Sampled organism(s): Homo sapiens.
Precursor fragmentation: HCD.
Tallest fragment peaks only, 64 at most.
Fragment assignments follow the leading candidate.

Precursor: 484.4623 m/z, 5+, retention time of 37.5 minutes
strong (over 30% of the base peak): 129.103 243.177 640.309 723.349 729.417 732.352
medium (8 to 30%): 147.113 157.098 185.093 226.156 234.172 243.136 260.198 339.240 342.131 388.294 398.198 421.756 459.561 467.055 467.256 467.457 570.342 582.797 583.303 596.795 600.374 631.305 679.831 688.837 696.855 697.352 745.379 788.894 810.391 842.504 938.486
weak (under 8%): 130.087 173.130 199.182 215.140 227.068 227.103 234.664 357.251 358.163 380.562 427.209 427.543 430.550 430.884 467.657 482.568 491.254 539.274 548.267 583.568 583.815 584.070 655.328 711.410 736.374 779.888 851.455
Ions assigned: y1 at 147.11, y2 at 260.20, y3 at 388.29, y4(2+) at 243.18, y5 at 600.37, y6 at 729.42, y7 at 842.50, y7(2+) at 421.76, y10(2+) at 570.34, y10(3+) at 380.56, y20(5+) at 467.06, b2 at 185.09, b7 at 810.39, b8 at 938.49, b10(2+) at 582.80, b11(2+) at 640.31, b11(3+) at 427.21, b12(2+) at 688.84, b12(3+) at 459.56, b13(2+) at 732.35, b14(2+) at 788.89, y1-H2O at 129.10, y1-NH3 at 130.09, y4-NH3(2+) at 234.66, y6-H2O at 711.41, b11-H2O(2+) at 631.31, b12-H2O(2+) at 679.83, b13-H2O(2+) at 723.35, b14-H2O(2+) at 779.89, a2 at 157.10, internal LE-CO at 215.14, internal KP at 226.16, internal PE at 227.10, internal LE at 243.14, internal PKI at 339.24, internal PED at 342.13, internal LED at 358.16, internal PSLLED at 655.33, b11(3+)+i at 427.54, y20(5+)+i at 467.26, y20(5+)+2i at 467.46, y20(5+)+3i at 467.66, b10(2+)+i at 583.30
Rank 1: SPDRPWAKPEDPSLLEDPKIK - 99%
Modifications: none
Chemical formula: C109H172N28O34
Share of listed intensity explained: 79%
Measured neutral mass: 2417.275 Da